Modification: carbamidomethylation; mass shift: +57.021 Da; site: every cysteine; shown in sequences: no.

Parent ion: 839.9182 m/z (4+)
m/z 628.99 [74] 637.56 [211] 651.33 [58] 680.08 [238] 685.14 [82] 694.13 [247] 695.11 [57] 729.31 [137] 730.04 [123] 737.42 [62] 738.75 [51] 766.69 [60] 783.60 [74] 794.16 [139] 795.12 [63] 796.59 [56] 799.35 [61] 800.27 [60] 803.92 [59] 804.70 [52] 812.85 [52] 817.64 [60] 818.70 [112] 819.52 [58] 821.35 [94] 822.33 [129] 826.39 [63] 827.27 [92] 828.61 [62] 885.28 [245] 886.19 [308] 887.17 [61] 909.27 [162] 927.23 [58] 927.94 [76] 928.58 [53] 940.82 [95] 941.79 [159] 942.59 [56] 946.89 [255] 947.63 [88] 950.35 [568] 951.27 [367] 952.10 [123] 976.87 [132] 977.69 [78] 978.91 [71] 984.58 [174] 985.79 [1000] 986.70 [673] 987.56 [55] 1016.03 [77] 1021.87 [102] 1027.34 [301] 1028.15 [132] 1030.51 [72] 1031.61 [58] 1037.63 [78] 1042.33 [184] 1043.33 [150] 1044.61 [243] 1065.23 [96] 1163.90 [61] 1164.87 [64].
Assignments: 651.33 y5 | 885.28 y7 | 886.19 y15++ | 950.35 y16++ | 985.79 y17++ | 909.27 y23+++ | 1027.34 y26+++ | 1030.51 b8 | 637.56 b10++ | 694.13 b11++ | 729.31 b12++ | 794.16 b13++ | 1031.61 b8 M+1
ID: YNQLLRIEDQLAETAQYHGIN(deam)SFYNLNK [tentative, 40%] or YNQLLRIEDQLAETAQ(deam)YHGINSFYNLNK [doubtful, 30%] or YNQLLRIEDQLAETAQYHGINSFYN(deam)LNK [doubtful, 5%] or YNQLLRIEDQLAETAQYHGINSFYNLN(deam)K [doubtful, 5%]
Too few site-determining ions to place the modification firmly.
Protein match: Enolase (eno, P37869)
Measured neutral mass: 3355.644 Da

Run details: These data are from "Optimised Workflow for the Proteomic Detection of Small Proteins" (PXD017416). The sample was obtained from Bacillus subtilis subsp. subtilis str. 168. Experimental condition: strain: 168 trp+; material: cells (intracellular proteins); extract: Lys-C digest; method: LTQ Orbitrap Elite, CID. For these spectra the fragmentation method was CID. Fragment m/z values are accurate only to about 0.5.